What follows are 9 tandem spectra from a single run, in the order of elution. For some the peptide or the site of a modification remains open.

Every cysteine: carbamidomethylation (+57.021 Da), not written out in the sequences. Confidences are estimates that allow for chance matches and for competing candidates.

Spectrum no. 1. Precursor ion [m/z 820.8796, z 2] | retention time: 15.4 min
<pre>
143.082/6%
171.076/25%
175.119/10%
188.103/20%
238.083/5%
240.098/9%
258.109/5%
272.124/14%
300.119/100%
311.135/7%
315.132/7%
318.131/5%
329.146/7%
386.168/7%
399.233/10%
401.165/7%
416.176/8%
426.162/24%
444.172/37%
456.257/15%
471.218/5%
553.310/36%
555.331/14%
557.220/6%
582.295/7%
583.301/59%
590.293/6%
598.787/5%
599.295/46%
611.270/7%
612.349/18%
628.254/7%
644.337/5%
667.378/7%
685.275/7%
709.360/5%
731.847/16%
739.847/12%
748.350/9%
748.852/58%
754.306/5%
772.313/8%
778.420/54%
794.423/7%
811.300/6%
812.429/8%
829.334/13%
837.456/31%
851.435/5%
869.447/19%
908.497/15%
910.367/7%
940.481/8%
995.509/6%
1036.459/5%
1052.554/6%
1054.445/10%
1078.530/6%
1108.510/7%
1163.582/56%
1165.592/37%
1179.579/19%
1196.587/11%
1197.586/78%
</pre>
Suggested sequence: not identified

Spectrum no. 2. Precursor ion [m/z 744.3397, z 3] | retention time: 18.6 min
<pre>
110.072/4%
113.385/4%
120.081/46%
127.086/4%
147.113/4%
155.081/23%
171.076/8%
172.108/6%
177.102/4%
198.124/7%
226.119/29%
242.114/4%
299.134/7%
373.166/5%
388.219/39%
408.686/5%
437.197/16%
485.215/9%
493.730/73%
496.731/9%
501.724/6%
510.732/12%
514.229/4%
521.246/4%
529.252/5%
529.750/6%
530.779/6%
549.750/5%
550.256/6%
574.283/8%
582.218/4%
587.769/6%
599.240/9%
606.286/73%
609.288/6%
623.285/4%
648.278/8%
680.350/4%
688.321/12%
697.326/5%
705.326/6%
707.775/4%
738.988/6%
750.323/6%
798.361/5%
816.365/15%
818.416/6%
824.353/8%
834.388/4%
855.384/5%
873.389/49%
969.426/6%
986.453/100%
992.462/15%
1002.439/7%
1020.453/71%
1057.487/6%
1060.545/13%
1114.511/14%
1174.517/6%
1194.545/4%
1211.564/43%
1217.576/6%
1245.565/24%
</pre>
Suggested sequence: GEHGPP(ox)GPAGFPGAP(ox)GQNGEP(ox)GAK
Confidence in the match: moderate, 70%
Competing matches: -
Fragment annotation: {"110.072": "immonium H", "120.081": "immonium F", "127.086": "int. GP-CO", "147.113": "y1", "155.081": "int. GP", "171.076": "int. P(ox)G", "226.119": "int. GPA", "242.114": "int. GAP(ox)", "299.134": "int. P(ox)GQ", "373.166": "b8++", "388.219": "y4", "408.686": "b9++", "437.197": "b10++", "485.215": "y10-NH3++", "493.730": "y10++", "501.724": "b11-H2O++", "510.732": "b11++", "529.252": "y11++", "529.750": "y11++ iso1", "550.256": "b12-H2O++", "574.283": "y6", "587.769": "b13++", "599.240": "int. P(ox)GQNGE", "606.286": "y13++", "623.285": "b14++", "648.278": "b7", "688.321": "y7", "798.361": "b9-H2O", "816.365": "b9", "855.384": "b10-H2O", "873.389": "b10", "969.426": "y10-NH3", "986.453": "y10", "992.462": "a11", "1002.439": "b11-H2O", "1020.453": "b11", "1057.487": "y11", "1114.511": "y12", "1174.517": "b13", "1194.545": "y13-NH3", "1211.564": "y13", "1217.576": "a14", "1245.565": "b14"}

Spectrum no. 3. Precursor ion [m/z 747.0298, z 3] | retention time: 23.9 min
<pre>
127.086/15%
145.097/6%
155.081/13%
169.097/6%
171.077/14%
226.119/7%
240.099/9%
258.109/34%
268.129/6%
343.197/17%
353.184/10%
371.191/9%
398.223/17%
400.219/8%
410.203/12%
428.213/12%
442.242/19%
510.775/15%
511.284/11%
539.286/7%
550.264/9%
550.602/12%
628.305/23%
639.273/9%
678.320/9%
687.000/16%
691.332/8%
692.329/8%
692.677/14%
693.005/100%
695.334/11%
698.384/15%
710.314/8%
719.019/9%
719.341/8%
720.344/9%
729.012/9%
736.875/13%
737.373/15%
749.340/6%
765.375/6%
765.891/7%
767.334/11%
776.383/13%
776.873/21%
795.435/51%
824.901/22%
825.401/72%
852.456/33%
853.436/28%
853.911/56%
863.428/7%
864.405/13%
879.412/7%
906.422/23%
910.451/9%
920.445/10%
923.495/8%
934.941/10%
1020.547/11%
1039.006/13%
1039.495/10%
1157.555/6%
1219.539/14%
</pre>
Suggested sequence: GEGGPP(ox)GAAGPPGGSGPAGPP(ox)GPQGVK
Confidence in the match: very low, 35%
Competing matches: -
Fragment annotation: {"226.119": "int. AGP", "268.129": "int. GPP(ox)", "398.223": "y8++", "410.203": "int. PP(ox)GAA", "510.775": "y11++", "511.284": "y5-NH3", "539.286": "y12++", "550.264": "int. PP(ox)GPQG", "639.273": "b8", "698.384": "y7", "710.314": "b9", "736.875": "y17++", "737.373": "y17++ iso1", "767.334": "b10", "795.435": "y8", "852.456": "y9", "923.495": "y10", "1020.547": "y11", "1219.539": "b16"}

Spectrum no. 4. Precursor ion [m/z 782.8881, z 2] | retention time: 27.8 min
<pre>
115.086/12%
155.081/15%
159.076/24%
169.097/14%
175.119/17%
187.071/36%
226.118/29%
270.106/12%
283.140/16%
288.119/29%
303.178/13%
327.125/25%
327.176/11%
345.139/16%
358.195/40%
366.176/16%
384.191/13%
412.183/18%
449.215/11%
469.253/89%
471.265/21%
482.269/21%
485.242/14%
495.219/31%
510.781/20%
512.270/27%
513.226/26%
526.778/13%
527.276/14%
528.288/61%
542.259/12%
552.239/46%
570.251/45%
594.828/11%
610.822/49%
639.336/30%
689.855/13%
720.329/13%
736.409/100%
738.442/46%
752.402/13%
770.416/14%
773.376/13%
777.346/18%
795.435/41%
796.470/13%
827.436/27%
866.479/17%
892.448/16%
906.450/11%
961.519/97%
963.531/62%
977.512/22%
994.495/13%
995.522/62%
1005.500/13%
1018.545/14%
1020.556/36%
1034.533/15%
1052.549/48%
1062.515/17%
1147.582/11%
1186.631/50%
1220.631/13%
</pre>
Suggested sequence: no confident match

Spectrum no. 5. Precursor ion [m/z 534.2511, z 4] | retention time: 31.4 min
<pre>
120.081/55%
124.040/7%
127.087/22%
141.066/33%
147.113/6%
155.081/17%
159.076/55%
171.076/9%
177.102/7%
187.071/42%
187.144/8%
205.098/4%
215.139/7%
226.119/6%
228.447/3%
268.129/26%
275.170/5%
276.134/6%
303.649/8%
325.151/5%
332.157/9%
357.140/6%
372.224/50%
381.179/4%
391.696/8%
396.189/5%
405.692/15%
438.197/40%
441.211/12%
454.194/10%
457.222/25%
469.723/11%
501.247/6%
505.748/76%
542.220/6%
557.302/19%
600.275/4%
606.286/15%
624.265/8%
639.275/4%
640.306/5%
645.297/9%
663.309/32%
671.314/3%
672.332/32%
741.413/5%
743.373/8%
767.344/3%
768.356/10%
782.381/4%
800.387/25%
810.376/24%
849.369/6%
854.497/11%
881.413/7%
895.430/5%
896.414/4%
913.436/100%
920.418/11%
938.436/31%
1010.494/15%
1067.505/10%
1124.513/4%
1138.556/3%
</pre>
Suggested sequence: GEP(ox)GPP(ox)GPAGFAGPP(ox)GADGQPGAK
Confidence in the match: moderate, 70%
Competing matches: -
Fragment annotation: {"120.081": "immonium F", "127.087": "int. GP-CO", "147.113": "y1", "155.081": "int. GP", "159.076": "a2", "171.076": "int. P(ox)G", "177.102": "int. GF-CO", "187.071": "b2", "205.098": "int. GF", "226.119": "int. QP", "268.129": "int. P(ox)GP", "275.170": "y3", "276.134": "int. AGF", "325.151": "int. GPP(ox)G", "357.140": "b4", "372.224": "y4", "381.179": "int. P(ox)GPP(ox)", "391.696": "y9-H2O++", "396.189": "int. P(ox)GPAG", "438.197": "int. P(ox)GPP(ox)G", "454.194": "b5", "457.222": "y10++", "501.247": "int. PAGFAG", "505.748": "y11++", "542.220": "int. P(ox)GADGQ", "557.302": "y6", "624.265": "b7", "663.309": "y15-NH3++", "672.332": "y7", "743.373": "y8", "782.381": "y9-H2O", "800.387": "y9", "849.369": "b10", "895.430": "y10-H2O", "896.414": "y10-NH3", "913.436": "y10", "1010.494": "y11", "1067.505": "y12", "1124.513": "b13", "1138.556": "y13"}

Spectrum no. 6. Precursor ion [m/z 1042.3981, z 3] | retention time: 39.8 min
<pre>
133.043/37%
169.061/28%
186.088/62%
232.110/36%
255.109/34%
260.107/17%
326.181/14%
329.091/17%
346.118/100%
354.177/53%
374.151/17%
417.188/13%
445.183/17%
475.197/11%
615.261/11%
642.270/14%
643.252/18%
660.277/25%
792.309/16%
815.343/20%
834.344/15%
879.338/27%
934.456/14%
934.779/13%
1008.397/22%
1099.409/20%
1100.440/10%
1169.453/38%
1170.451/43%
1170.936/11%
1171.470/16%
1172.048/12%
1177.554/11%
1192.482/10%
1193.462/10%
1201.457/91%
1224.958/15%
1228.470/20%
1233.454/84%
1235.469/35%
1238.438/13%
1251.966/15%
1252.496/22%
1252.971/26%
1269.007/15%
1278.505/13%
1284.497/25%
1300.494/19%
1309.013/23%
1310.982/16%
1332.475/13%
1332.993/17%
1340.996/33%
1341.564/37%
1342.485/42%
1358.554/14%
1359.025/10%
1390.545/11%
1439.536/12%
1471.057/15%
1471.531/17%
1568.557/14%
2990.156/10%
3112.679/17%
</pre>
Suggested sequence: GQCVNTPGDFECKCDEGYESGFM(ox)M(diox)MK
Confidence in the match: very low, 15%
Competing matches: GQCVNTPGDFECKCDEGYESGFMM(diox)M(ox)K [very low, 10%]; GQCVNTPGDFECKCDEGYESGFM(ox)MM(diox)K [very low, 10%]
Fragment annotation, assuming the first: {"133.043": "immonium C(cam)", "169.061": "b2-NH3", "186.088": "b2", "329.091": "b3-NH3", "346.118": "b3", "374.151": "int. CVN", "417.188": "a4", "445.183": "b4", "475.197": "int. CVNT", "642.270": "b6-H2O", "643.252": "b6-NH3", "660.277": "b6", "792.309": "y6", "815.343": "y7-CH4SO", "879.338": "y7", "1008.397": "y8", "1171.470": "y9", "1201.457": "y20-CH4SO++", "1224.958": "y20-NH3++", "1228.470": "y10", "1233.454": "y20++", "1332.475": "y22-NH3++", "1340.996": "y22++", "1390.545": "y23++"}

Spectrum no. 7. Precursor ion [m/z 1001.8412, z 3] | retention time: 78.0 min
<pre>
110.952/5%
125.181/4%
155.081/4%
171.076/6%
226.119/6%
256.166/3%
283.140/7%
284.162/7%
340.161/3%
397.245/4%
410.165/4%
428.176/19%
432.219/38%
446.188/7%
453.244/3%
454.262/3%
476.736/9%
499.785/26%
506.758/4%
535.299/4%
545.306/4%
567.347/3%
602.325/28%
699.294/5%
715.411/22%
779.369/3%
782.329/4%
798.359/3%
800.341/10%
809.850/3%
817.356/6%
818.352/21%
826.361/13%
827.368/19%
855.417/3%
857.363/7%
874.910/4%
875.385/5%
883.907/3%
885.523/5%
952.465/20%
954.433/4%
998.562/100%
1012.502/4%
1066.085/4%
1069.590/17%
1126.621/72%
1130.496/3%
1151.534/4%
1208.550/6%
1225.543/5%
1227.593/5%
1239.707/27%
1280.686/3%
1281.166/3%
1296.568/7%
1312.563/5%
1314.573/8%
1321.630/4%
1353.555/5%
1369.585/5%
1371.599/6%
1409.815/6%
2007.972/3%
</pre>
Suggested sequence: GPSGEP(ox)GTTGP(ox)P(ox)GTAGPQGLLGAP(ox)GILGLP(ox)GSR
Confidence in the match: very low, 30%
Competing matches: GPSGEP(ox)GTTGPP(ox)GTAGP(ox)QGLLGAP(ox)GILGLP(ox)GSR [very low, 10%]
Fragment annotation, assuming the first: {"155.081": "b2", "171.076": "int. P(ox)G", "226.119": "int. PQ", "283.140": "int. GPQ", "284.162": "int. P(ox)GI", "340.161": "int. GPQG", "397.245": "int. P(ox)GIL", "410.165": "b5-H2O", "428.176": "b5", "432.219": "y4", "499.785": "y10++", "535.299": "y11++", "545.306": "y5", "567.347": "int. P(ox)GILGL", "602.325": "y6", "699.294": "b8", "715.411": "y7", "782.329": "b9-H2O", "800.341": "b9", "857.363": "b10", "998.562": "y10", "1069.590": "y11", "1126.621": "y12", "1239.707": "y13", "1312.563": "b15", "1369.585": "b16", "1409.815": "y15"}

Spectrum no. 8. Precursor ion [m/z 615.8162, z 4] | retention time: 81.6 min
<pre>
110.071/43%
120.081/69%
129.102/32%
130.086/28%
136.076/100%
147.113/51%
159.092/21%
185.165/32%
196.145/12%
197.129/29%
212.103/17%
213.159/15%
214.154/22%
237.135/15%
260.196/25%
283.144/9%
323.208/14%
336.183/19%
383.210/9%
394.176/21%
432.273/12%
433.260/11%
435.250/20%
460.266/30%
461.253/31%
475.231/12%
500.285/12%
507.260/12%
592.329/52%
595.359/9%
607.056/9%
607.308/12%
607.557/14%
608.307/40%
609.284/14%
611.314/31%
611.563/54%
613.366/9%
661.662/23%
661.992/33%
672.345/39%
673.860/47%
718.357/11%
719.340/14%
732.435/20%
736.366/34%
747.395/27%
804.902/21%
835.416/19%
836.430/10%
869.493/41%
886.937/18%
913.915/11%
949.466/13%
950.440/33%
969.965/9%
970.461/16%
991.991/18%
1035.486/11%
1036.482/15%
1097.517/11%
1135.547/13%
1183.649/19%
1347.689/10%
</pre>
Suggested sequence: QIVHPNYN(deam)FYSNLHDIMLLK
Confidence in the match: moderate, 75%
Competing matches: QIVHPN(deam)YNFYSNLHDIMLLK [very low, 15%]
From protein: Mast cell protease 1 (Mcpt1, P09650); Protein positions: 95-114
Fragment annotation, assuming the first: {"110.071": "immonium H", "120.081": "immonium F", "129.102": "y1-H2O", "130.086": "y1-NH3", "136.076": "immonium Y", "147.113": "y1", "185.165": "int. IV-CO", "212.103": "int. PN", "213.159": "int. IV", "214.154": "a2", "237.135": "int. VH", "260.196": "y2", "323.208": "b3-H2O", "336.183": "b6-H2O++", "435.250": "y7++", "460.266": "b4-H2O", "461.253": "b4-NH3", "475.231": "b8-H2O++", "592.329": "y10++", "611.314": "precursor-H2O++++", "611.563": "precursor-NH3++++", "661.662": "y16+++", "661.992": "y16+++ iso1", "672.345": "b6-NH3", "673.860": "y11++", "732.435": "y6", "747.395": "y12++", "804.902": "y13++", "835.416": "b7-NH3", "869.493": "y7", "913.915": "b15-NH3++", "950.440": "b8-NH3", "969.965": "b16-H2O++", "970.461": "b16-NH3++", "991.991": "y16++", "1035.486": "b17-H2O++", "1183.649": "y10"}

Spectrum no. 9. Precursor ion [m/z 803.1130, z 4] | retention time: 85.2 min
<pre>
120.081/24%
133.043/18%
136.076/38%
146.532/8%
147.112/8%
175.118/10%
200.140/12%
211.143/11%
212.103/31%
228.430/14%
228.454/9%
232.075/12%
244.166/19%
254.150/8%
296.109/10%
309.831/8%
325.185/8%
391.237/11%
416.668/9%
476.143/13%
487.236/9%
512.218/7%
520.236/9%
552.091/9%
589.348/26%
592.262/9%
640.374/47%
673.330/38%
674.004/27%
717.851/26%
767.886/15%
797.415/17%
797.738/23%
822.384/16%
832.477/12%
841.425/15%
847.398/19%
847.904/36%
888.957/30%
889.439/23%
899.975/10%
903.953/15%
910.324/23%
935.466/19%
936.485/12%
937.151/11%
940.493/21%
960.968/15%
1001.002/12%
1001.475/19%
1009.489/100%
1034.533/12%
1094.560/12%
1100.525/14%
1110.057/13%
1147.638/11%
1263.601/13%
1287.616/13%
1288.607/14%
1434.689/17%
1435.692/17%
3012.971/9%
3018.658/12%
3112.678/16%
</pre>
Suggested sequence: ACEDINECSLPNICVFGTCHNLP(ox)GLFR
Confidence in the match: very low, 35%
Competing matches: -
Fragment annotation: {"120.081": "immonium F", "133.043": "immonium C(cam)", "175.118": "y1", "232.075": "b2", "325.185": "int. LPN", "476.143": "b4", "487.236": "int. NICV", "673.330": "y17+++", "717.851": "y12++", "832.477": "y7", "847.398": "y14++", "847.904": "y14++ iso1", "903.953": "y15++", "960.968": "y16++", "1009.489": "y17++", "1287.616": "y11", "1434.689": "y12", "1435.692": "y12 iso1"}

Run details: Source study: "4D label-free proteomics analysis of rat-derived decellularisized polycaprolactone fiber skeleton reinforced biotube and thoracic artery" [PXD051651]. The sample was sourced from Rattus norvegicus. Decellularized scaffolds trypsin-digested; peptides separated on EASY-nLC 1000 nano-UHPLC, NSI ionization, analysed label-free (4D) on Orbitrap Exploris 480. Sample conditions: material: decellularized polycaprolactone fiber reinforced biotube. Protease for the digest: trypsin. Fragmentation mode: HCD.